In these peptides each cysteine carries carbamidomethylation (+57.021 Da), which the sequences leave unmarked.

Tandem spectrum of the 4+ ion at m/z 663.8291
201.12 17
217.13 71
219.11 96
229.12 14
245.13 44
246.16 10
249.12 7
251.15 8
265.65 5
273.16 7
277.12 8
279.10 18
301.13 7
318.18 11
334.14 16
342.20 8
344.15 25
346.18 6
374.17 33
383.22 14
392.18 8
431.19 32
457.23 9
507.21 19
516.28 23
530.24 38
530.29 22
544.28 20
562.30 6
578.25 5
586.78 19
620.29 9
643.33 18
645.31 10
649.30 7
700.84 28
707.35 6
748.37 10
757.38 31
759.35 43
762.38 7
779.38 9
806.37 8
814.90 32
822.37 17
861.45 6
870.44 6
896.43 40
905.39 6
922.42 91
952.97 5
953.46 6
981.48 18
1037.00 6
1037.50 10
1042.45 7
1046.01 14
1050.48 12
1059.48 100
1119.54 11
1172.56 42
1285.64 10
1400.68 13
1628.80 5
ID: FAVPFEGLYDLDIIHYNDFHAR (0.99)
Measured neutral mass: 2651.287 Da; Peptide ends: one end was not made by the enzyme; Residues the ladder does not order: F1-A2, A21-R22
What each peak is: 201.12: internal-DL-CO | 217.13: internal-PF-CO | 219.11: b_2 | 229.12: internal-DL | 245.13: internal-PF | 246.16: y_2 | 249.12: internal-FE-CO | 251.15: internal-IH | 265.65: y_4++ | 277.12: internal-FE | 279.10: internal-YD | 301.13: internal-HY | 318.18: b_3 | 334.14: internal-FEG | 342.20: internal-LDI | 344.15: internal-DLD | 374.17: internal-PFE | 383.22: y_3 | 392.18: internal-LYD | 431.19: internal-PFEG | 457.23: internal-DLDI | 507.21: internal-YDLD | 530.24: y_8++ | 530.29: y_4 | 544.28: internal-PFEGL | 562.30: b_5 | 586.78: y_9++ | 643.33: y_10++ | 645.31: y_5 | 700.84: y_11++ | 748.37: b_7 | 757.38: y_12++ | 759.35: y_6 | 814.90: y_13++ | 861.45: b_8 | 896.43: y_14++ | 905.39: y_7-NH3 | 922.42: y_7 | 952.97: y_15++ | 981.48: y_16++ | 1037.00: y_17-H2O++ | 1037.50: y_17-NH3++ | 1042.45: y_8-NH3 | 1046.01: y_17++ | 1059.48: y_8 | 1119.54: y_18++ | 1172.56: y_9 | 1285.64: y_10 | 1400.68: y_11

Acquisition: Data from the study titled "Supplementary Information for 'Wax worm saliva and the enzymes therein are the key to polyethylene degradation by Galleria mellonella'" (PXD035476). The analysed material came from Galleria mellonella. Saliva diluted in Tris-Cl/NaCl/DTT/glycerol buffer; tryptic peptides separated on Easy-nLC 1000 with PepMap C18 (15 cm), 60 min gradient; Q Exactive HF, data-dependent top-15 HCD, positive mode; Sequest/Proteome Discoverer search. The proteins had been digested by trypsin. The mass spectrometer was Q Exactive HF.